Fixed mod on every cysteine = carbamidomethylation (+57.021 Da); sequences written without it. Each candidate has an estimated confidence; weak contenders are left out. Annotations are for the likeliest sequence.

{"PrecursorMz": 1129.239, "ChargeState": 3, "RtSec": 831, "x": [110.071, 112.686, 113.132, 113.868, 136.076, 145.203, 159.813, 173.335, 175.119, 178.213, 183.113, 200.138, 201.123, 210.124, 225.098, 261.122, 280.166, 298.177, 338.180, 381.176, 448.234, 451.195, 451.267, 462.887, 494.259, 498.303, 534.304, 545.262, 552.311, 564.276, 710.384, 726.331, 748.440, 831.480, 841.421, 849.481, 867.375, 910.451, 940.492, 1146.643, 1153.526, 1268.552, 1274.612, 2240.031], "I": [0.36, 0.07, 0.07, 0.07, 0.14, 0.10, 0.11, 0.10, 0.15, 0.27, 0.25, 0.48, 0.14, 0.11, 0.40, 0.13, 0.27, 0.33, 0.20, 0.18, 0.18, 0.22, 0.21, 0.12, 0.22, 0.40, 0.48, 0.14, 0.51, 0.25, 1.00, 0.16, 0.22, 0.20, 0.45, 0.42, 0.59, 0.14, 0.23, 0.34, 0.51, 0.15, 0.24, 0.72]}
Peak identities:
710.384,y6
2240.031,y20
552.311,b5
534.304,b5-H2O
841.421,y7
849.481,b8
225.098,b2
498.303,y4
110.071,imm(H)
1146.643,b11
298.177,TPV internal
280.166,TPV-H2O internal
183.113,SL-H2O internal
564.276,PDTHL internal
1274.612,y11
940.492,y8
494.259,PPGLE internal
748.440,b7
451.195,PDTH internal
451.267,b4
338.180,b3
831.480,b8-H2O
136.076,imm(Y)
201.123,SL internal
Proposed peptide: HSLLTPVTPLSPPGLEEEDVNGYVMPDTHLK (confidence 90%)
Mods: none
Molecular formula: C151H237N37O49S
Cleavages seen: 12 of 30
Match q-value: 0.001
Measured neutral mass: 3384.695 Da
Order taken from the database: H1-S2, P6-V7, P9-S11, P12-V20, N21-Y23, P26-D27, T28-K31

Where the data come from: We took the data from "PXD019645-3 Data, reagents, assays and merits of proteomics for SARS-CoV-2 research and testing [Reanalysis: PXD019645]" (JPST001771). Sample details: material: cells. Proteolytic enzyme: trypsin. Spectra were acquired on Orbitrap Fusion Lumos.